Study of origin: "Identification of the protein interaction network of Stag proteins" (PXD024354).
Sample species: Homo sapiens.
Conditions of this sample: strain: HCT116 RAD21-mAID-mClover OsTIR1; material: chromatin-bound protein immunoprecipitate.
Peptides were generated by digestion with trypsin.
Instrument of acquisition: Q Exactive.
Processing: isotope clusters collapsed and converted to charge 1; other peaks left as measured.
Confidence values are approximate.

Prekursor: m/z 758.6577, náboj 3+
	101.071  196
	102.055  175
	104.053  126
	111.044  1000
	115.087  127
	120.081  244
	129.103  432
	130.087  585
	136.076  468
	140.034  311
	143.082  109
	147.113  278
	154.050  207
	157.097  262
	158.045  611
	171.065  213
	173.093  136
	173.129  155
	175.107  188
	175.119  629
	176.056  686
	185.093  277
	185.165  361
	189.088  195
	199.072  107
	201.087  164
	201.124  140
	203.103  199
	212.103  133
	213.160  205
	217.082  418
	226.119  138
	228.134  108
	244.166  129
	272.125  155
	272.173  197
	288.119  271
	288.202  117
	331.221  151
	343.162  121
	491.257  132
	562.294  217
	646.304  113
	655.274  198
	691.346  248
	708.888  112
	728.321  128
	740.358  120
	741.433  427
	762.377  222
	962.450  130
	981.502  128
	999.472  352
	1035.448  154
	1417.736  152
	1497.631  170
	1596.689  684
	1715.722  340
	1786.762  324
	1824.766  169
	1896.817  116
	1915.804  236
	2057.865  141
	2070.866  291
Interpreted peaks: Imm-Q = 101.071, Imm-E = 102.055, Imm-M = 104.053, y1 = 175.119, a2 = 189.088, b2-18 = 199.072, b2 = 217.082, EAA internal = 272.125, b3 = 288.119, AAEA internal = 343.162, y5 = 562.294, y7 = 762.377, y9 = 962.450, y17 = 1715.722, y18 = 1786.762, y19 = 1915.804, y21 = 2057.865
Candidates, best first:
  SEAAEAGNGAETMAAEAESAQTR, carrying a sodium ion in place of a proton (+21.982 Da) at an undetermined site (confidence 0.40)